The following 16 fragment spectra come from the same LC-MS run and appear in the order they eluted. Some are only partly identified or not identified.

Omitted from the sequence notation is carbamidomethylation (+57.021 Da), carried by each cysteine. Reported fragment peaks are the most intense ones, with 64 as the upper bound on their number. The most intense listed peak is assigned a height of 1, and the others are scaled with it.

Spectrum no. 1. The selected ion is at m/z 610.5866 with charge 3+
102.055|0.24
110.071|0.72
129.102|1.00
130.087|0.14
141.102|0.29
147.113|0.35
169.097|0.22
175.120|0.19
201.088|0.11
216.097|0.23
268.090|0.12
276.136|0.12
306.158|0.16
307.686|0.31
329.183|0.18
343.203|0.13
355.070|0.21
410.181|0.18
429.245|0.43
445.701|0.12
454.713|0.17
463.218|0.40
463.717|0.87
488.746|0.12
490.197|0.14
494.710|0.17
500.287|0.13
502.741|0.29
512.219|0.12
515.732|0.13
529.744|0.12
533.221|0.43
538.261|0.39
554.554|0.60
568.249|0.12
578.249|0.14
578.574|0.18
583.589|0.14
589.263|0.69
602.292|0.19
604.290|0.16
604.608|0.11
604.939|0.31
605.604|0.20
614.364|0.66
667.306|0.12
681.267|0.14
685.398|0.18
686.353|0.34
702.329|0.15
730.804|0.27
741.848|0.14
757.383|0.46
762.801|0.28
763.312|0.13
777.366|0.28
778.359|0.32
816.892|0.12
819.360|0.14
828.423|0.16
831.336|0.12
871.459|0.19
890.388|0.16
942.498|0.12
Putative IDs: unassigned
A peptide near this m/z would explain some peaks: AEKVDM[+15.9949]EAAGEAPANKGK/3 at m/z 611.30, with y1 147.113, b2 201.088, b3 329.183, y6 614.364, y7 685.398, b7 819.360, y9 871.459, b8 890.388, y10 942.498

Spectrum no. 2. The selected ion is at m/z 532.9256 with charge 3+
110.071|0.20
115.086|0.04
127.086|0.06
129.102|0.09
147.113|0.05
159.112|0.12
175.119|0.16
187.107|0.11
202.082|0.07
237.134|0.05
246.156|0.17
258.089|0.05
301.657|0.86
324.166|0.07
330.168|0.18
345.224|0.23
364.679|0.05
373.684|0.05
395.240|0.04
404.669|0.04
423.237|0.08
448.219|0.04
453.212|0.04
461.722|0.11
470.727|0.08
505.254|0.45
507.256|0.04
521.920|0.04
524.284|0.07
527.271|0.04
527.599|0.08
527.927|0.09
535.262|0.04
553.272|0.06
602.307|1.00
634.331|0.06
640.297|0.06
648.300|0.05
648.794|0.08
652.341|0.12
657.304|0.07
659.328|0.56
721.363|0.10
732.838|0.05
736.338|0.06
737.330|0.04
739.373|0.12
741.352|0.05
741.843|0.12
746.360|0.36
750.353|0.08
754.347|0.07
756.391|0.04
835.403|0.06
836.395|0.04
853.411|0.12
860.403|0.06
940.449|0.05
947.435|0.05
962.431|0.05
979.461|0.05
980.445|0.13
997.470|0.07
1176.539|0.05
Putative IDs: no confident match

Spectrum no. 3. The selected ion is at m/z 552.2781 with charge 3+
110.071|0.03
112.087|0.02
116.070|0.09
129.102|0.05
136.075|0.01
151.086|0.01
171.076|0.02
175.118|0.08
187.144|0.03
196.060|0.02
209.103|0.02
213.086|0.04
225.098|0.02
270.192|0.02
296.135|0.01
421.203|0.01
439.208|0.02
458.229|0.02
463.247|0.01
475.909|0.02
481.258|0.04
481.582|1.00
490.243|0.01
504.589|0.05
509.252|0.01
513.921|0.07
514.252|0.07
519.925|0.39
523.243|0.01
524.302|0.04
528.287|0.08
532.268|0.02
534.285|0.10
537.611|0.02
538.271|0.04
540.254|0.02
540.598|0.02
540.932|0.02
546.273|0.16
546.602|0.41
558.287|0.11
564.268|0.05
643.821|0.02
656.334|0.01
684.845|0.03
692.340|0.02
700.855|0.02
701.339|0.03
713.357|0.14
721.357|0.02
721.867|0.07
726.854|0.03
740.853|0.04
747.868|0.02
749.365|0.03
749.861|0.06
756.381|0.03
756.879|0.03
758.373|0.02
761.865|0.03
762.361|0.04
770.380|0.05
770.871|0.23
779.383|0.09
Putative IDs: no reliable match

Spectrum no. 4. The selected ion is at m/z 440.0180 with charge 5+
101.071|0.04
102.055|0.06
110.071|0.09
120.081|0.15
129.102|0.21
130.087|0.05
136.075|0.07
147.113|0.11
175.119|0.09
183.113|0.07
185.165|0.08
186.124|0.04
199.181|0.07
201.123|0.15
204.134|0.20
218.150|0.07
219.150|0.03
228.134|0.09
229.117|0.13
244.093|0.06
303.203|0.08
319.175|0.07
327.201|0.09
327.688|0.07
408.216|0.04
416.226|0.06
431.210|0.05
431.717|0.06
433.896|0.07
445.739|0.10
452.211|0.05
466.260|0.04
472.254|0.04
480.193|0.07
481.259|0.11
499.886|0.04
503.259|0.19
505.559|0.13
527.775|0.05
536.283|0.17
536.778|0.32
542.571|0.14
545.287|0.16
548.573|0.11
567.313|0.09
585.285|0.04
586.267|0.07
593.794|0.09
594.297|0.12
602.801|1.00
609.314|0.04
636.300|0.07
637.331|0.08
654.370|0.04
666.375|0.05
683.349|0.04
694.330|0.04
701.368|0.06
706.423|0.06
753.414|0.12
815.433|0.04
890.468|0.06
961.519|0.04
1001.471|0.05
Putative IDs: not identified

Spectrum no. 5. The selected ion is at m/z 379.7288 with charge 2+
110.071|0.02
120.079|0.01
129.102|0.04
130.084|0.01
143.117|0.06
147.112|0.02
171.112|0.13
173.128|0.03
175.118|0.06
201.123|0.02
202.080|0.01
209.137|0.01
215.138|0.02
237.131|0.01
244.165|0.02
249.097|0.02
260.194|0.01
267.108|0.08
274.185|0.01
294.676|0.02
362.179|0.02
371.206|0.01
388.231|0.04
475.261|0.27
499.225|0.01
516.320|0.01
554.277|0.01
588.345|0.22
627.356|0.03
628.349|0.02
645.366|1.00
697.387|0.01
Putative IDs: {"IGLSNVR": "95%"}
Mods: none
Matched intensity: 83%
Backbone bonds with an ion: 6 of 6
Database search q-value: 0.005
Fragment matches:
110.071|0.02 unknown
120.079|0.01 unknown
129.102|0.04 unknown
130.084|0.01 unknown
143.117|0.06 a2
147.112|0.02 unknown
171.112|0.13 b2
173.128|0.03 LS-CO internal
175.118|0.06 y1
201.123|0.02 LS internal
202.080|0.01 SN internal
209.137|0.01 unknown
215.138|0.02 unknown
237.131|0.01 unknown
244.165|0.02 unknown
249.097|0.02 unknown
260.194|0.01 unknown
267.108|0.08 unknown
274.185|0.01 y2
294.676|0.02 y5++
362.179|0.02 unknown
371.206|0.01 y3-NH3
388.231|0.04 y3
475.261|0.27 y4
499.225|0.01 unknown
516.320|0.01 unknown
554.277|0.01 unknown
588.345|0.22 y5
627.356|0.03 y6-H2O
628.349|0.02 unknown
645.366|1.00 y6
697.387|0.01 unknown

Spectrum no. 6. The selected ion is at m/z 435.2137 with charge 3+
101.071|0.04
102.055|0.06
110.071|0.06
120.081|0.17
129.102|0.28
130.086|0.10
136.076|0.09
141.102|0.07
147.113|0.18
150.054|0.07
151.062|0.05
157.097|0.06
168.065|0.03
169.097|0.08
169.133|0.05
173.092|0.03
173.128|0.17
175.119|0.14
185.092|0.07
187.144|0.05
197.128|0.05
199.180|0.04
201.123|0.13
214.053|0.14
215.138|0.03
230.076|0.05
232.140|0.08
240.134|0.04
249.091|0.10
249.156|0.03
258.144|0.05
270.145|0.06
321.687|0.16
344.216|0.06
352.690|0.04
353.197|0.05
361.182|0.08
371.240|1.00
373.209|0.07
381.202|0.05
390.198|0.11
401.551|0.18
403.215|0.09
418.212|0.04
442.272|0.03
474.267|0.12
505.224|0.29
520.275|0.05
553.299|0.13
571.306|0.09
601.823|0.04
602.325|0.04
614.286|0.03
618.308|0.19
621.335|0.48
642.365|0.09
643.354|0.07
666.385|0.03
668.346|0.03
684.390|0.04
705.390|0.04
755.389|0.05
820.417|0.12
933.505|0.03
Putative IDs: unidentified

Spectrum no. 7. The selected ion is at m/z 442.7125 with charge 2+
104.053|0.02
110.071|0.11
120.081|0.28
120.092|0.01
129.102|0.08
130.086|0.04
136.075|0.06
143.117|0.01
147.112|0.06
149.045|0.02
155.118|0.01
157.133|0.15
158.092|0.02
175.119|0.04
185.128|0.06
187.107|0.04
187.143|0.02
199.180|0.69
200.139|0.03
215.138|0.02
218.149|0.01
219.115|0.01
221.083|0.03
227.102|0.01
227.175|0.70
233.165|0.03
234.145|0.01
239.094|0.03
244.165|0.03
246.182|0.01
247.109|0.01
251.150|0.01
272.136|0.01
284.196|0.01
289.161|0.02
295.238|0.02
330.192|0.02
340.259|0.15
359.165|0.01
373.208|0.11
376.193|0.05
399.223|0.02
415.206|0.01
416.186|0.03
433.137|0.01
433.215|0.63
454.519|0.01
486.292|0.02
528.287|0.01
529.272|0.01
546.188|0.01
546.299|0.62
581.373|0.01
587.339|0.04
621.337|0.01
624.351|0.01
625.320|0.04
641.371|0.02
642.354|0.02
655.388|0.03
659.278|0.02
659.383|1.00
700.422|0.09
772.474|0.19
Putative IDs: unknown

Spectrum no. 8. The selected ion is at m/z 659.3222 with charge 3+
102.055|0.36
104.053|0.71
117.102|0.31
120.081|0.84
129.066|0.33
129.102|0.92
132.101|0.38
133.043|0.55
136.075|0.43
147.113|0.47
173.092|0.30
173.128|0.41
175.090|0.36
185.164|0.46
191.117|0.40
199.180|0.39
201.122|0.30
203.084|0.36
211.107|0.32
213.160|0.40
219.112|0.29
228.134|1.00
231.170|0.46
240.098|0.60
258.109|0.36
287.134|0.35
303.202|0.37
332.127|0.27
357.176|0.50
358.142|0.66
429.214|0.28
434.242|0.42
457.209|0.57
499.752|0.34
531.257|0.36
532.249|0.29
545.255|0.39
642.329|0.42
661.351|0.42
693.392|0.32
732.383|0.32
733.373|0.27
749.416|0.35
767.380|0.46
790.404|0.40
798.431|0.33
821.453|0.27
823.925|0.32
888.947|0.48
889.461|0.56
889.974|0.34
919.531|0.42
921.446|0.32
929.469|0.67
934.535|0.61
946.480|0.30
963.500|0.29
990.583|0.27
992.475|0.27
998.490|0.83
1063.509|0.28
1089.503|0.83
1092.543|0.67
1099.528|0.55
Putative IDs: no confident match

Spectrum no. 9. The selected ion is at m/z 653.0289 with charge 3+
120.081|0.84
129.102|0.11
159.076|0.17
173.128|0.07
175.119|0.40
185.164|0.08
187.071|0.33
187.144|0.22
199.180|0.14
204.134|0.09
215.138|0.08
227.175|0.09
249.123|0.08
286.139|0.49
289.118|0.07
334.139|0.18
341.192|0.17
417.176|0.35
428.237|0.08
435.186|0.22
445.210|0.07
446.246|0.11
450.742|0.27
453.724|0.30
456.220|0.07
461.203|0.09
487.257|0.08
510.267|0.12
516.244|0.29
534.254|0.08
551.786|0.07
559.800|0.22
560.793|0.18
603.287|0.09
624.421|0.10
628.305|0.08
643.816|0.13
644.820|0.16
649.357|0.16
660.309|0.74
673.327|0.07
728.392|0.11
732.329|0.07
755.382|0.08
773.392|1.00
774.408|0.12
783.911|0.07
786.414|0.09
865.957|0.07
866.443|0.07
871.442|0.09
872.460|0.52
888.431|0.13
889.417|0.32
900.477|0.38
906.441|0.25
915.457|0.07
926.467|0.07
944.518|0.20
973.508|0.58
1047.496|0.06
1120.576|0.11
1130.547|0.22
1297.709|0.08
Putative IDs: {"ILFQGTPEELAENKIVR": "35%"}
Fragment matches:
120.081|0.84 F immonium
129.102|0.11 unknown
159.076|0.17 unknown
173.128|0.07 unknown
175.119|0.40 y1
185.164|0.08 unknown
187.071|0.33 unknown
187.144|0.22 unknown
199.180|0.14 a2
204.134|0.09 unknown
215.138|0.08 unknown
227.175|0.09 b2
249.123|0.08 unknown
286.139|0.49 unknown
289.118|0.07 unknown
334.139|0.18 unknown
341.192|0.17 unknown
417.176|0.35 unknown
428.237|0.08 unknown
435.186|0.22 unknown
445.210|0.07 unknown
446.246|0.11 unknown
450.742|0.27 unknown
453.724|0.30 unknown
456.220|0.07 unknown
461.203|0.09 unknown
487.257|0.08 unknown
510.267|0.12 unknown
516.244|0.29 unknown
534.254|0.08 unknown
551.786|0.07 unknown
559.800|0.22 unknown
560.793|0.18 unknown
603.287|0.09 unknown
624.421|0.10 unknown
628.305|0.08 unknown
643.816|0.13 unknown
644.820|0.16 unknown
649.357|0.16 y11++
660.309|0.74 unknown
673.327|0.07 unknown
728.392|0.11 y13++
732.329|0.07 unknown
755.382|0.08 unknown
773.392|1.00 unknown
774.408|0.12 unknown
783.911|0.07 y14-NH3++
786.414|0.09 unknown
865.957|0.07 y15++
866.443|0.07 unknown
871.442|0.09 unknown
872.460|0.52 unknown
888.431|0.13 unknown
889.417|0.32 unknown
900.477|0.38 unknown
906.441|0.25 unknown
915.457|0.07 unknown
926.467|0.07 unknown
944.518|0.20 unknown
973.508|0.58 unknown
1047.496|0.06 unknown
1120.576|0.11 unknown
1130.547|0.22 unknown
1297.709|0.08 y11
Another precursor seems to contribute: DAFTVLGFDHGK/2 at m/z 653.82, with b2 187.071, y2 204.134, b3 334.139, y3 341.192, b4 435.186, y4 456.220, b5 534.254, y5 603.287, y6 660.309, y7 773.392, y8 872.460, y9 973.508, y10 1120.576

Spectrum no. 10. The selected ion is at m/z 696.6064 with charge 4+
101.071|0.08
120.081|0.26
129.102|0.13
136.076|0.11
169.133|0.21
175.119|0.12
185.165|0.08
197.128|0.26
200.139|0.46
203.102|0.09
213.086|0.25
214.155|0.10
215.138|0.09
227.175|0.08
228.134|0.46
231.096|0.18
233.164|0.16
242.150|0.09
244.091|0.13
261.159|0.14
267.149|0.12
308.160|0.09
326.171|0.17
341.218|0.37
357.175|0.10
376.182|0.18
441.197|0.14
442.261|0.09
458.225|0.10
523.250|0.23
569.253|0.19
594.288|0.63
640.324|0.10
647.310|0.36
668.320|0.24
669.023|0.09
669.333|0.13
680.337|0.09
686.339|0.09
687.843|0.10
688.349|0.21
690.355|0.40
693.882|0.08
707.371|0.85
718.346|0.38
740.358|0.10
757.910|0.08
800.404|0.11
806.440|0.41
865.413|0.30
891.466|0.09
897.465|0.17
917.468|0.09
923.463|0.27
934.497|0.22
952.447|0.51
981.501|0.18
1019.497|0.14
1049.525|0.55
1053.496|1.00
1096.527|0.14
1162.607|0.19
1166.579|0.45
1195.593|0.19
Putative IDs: unknown
A peptide near this m/z would explain some peaks: ETIDQVIAFNDK/2 at m/z 696.85, with b2 231.096, y3 376.182, y4 523.250, y5 594.288, b6 686.339, y6 707.371, y7 806.440, y8 934.497, y9 1049.525, y10 1162.607

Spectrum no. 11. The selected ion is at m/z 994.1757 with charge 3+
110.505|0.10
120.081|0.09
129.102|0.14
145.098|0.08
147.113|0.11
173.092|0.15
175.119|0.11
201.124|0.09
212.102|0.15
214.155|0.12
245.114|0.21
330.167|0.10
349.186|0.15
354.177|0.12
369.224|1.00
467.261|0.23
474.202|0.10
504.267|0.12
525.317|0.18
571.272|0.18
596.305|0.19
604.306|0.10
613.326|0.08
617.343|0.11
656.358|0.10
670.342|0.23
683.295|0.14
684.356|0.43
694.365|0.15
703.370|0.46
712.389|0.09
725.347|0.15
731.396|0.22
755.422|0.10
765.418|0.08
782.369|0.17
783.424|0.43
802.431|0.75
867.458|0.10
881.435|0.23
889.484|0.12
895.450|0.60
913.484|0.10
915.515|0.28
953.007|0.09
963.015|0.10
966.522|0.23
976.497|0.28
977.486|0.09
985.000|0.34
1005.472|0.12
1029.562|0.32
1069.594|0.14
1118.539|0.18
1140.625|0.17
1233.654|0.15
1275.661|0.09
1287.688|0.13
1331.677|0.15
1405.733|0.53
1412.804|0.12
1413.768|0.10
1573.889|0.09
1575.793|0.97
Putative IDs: no reliable match

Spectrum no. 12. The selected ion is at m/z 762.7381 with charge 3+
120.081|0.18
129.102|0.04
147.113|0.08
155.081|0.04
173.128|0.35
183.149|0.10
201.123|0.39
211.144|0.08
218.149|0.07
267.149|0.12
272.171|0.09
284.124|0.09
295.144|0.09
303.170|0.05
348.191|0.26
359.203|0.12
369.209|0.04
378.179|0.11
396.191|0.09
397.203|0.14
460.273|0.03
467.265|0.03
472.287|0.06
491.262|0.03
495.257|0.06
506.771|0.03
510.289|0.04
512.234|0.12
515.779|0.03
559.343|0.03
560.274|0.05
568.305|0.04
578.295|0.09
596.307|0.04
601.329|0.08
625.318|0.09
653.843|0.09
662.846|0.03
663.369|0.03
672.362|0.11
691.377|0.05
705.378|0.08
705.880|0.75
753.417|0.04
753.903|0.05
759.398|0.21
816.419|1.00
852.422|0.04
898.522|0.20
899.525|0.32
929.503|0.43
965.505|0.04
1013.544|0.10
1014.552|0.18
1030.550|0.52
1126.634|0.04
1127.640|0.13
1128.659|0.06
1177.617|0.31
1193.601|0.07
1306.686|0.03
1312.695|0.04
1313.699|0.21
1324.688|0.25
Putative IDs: unknown
A peptide near this m/z would explain some peaks: TVFFTIGSAELSPR/2 at m/z 762.91, with b2 201.123, y2 272.171, b3 348.191, y3 359.203, y4 472.287, b4 495.257, b5 596.307, y5 601.329, y7 759.398, y8 816.419, y9 929.503, y10 1030.550, y11 1177.617, y12 1324.688

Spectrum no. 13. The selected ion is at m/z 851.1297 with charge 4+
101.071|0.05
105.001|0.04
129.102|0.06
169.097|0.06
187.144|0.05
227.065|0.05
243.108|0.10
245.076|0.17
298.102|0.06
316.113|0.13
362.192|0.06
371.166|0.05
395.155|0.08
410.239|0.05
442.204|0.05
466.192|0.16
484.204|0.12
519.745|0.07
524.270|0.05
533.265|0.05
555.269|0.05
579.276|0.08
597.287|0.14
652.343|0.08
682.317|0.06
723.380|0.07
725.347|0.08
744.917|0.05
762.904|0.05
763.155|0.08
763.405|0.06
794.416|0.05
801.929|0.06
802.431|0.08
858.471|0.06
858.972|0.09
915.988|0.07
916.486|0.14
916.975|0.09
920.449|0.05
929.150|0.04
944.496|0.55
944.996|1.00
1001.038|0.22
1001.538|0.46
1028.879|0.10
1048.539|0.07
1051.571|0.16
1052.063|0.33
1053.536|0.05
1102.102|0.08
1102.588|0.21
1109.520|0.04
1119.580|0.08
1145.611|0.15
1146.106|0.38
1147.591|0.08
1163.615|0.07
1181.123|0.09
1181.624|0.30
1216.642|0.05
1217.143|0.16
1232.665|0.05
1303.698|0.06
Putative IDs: none found
A peptide near this m/z would explain some peaks: EDAPAIQNQAASTTLGDIDALAALKEQMEAGKK/4 at m/z 850.43, with b2 245.076, b3 316.113, b5 484.204, b6 597.287, b7 725.347, y8 920.449, y9 1048.539, b11 1109.520, y11 1232.665, y12 1303.698

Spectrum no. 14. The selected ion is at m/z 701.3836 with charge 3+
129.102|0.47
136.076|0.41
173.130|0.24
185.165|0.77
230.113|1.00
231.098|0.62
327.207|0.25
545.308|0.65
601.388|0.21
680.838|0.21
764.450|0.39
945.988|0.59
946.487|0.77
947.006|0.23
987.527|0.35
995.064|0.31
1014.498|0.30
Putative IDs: unidentified

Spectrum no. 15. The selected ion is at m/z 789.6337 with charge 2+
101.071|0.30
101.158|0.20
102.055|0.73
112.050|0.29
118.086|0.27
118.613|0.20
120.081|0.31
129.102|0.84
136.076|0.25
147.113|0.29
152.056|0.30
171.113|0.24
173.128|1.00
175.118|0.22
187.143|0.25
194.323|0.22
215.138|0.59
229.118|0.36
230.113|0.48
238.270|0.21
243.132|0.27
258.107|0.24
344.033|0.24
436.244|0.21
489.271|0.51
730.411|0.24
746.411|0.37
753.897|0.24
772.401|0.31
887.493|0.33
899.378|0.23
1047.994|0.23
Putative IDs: no reliable match

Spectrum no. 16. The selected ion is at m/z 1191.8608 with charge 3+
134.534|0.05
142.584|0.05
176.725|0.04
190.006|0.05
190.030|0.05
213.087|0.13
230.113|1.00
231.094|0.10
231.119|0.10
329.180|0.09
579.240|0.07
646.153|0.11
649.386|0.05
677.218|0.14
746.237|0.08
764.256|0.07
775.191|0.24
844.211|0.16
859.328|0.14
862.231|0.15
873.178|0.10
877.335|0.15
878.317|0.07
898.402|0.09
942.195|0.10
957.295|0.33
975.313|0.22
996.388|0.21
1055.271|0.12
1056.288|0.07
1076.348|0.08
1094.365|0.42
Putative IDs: not identified

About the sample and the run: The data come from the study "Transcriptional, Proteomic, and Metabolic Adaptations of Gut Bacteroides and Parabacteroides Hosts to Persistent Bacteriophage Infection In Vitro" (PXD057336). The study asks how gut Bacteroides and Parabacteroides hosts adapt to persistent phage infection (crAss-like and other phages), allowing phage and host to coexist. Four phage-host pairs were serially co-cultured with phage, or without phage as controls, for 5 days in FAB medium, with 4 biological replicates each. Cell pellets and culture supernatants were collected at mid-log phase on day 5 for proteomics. Digestion: trypsin. Data were collected with HCD fragmentation on Orbitrap Exploris 480.